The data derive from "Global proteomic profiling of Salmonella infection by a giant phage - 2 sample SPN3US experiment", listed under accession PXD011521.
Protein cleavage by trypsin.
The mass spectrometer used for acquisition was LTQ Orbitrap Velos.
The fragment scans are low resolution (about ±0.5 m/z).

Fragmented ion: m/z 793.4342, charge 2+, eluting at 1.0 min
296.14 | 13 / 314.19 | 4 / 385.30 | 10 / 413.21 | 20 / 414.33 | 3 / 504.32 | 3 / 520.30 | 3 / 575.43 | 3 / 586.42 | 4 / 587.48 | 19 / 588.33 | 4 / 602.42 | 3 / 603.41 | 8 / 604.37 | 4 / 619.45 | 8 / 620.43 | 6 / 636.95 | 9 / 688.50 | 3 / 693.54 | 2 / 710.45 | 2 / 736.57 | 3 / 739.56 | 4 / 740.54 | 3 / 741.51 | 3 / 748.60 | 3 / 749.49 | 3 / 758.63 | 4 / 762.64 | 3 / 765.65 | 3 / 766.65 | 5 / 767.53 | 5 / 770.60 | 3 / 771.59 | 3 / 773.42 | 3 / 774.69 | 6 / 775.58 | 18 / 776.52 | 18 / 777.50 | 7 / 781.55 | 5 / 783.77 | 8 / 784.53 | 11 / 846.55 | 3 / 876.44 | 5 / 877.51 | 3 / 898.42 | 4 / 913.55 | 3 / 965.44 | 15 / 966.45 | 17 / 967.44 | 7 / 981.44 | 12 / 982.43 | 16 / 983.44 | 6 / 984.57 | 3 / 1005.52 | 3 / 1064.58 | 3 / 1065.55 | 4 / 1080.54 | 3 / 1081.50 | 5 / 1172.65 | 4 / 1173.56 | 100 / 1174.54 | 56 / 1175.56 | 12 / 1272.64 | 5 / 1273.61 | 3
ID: LLSVISQEGGNNRAK (good)
PTMs: none
Chemical formula: C66H116N22O23
Mass error: -2.8 ppm
Backbone bonds with an ion: 3 of 14
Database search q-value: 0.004
Order taken from the database: L1-S3, I5-G10, N11-K15
Peak identities:
296.14 | 13 b3-H2O / 314.19 | 4 b3 / 385.30 | 10 a4 / 413.21 | 20 b4 / 414.33 | 3 b4 isotope / 504.32 | 3 ? / 520.30 | 3 ? / 575.43 | 3 ? / 586.42 | 4 ? / 587.48 | 19 y11 2+ / 588.33 | 4 ? / 602.42 | 3 y5 / 603.41 | 8 ? / 604.37 | 4 ? / 619.45 | 8 ? / 620.43 | 6 ? / 636.95 | 9 y12 2+ / 688.50 | 3 ? / 693.54 | 2 ? / 710.45 | 2 ? / 736.57 | 3 ? / 739.56 | 4 ? / 740.54 | 3 ? / 741.51 | 3 ? / 748.60 | 3 ? / 749.49 | 3 ? / 758.63 | 4 ? / 762.64 | 3 ? / 765.65 | 3 ? / 766.65 | 5 ? / 767.53 | 5 ? / 770.60 | 3 ? / 771.59 | 3 ? / 773.42 | 3 ? / 774.69 | 6 ? / 775.58 | 18 ? / 776.52 | 18 ? / 777.50 | 7 ? / 781.55 | 5 ? / 783.77 | 8 ? / 784.53 | 11 prec-H2O 2+ / 846.55 | 3 ? / 876.44 | 5 ? / 877.51 | 3 ? / 898.42 | 4 ? / 913.55 | 3 ? / 965.44 | 15 ? / 966.45 | 17 b10-H2O / 967.44 | 7 ? / 981.44 | 12 ? / 982.43 | 16 ? / 983.44 | 6 ? / 984.57 | 3 ? / 1005.52 | 3 ? / 1064.58 | 3 ? / 1065.55 | 4 ? / 1080.54 | 3 b11-H2O / 1081.50 | 5 b11-NH3 / 1172.65 | 4 ? / 1173.56 | 100 y11 / 1174.54 | 56 y11 isotope / 1175.56 | 12 ? / 1272.64 | 5 y12 / 1273.61 | 3 y12 isotope